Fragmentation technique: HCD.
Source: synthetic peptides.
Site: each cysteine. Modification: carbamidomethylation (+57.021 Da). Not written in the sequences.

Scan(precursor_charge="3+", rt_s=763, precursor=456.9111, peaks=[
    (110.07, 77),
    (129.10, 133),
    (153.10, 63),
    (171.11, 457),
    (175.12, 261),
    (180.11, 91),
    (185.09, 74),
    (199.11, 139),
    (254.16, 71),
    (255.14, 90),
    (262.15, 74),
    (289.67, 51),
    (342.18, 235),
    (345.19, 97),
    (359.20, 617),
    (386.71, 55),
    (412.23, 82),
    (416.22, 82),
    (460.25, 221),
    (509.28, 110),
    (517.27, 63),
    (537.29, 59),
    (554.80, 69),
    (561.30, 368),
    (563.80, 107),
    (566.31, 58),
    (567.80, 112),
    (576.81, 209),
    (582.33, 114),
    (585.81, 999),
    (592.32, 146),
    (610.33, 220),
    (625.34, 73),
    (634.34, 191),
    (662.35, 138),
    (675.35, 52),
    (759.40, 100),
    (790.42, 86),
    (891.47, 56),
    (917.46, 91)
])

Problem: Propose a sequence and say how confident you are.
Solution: TPPRASPTTTPSR (confidence 0.99)

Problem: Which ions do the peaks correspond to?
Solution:
171.11: a2
175.12: y1
180.11: y3++
185.09: int(SP)
199.11: b2
254.16: int(PR)
262.15: y2
342.18: y3-NH3
345.19: b7-H2O++
359.20: y3
412.23: int(PRAS)
460.25: y4
509.28: int(PPRAS)
537.29: y10++
561.30: y5
576.81: y11-H2O++
582.33: a6
585.81: y11++
592.32: b6-H2O
610.33: b6
625.34: y12-H2O++
634.34: y12++
662.35: y6
759.40: y7
790.42: b8-H2O
891.47: b9-H2O
917.46: y9

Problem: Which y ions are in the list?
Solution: y1, y2, y3, y4, y5, y6, y7, y9, y10, y11 and y12.

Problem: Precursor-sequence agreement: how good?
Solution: Expected m/z 456.9125; deviation -3.1 ppm.

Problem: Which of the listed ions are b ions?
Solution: b2 and b6.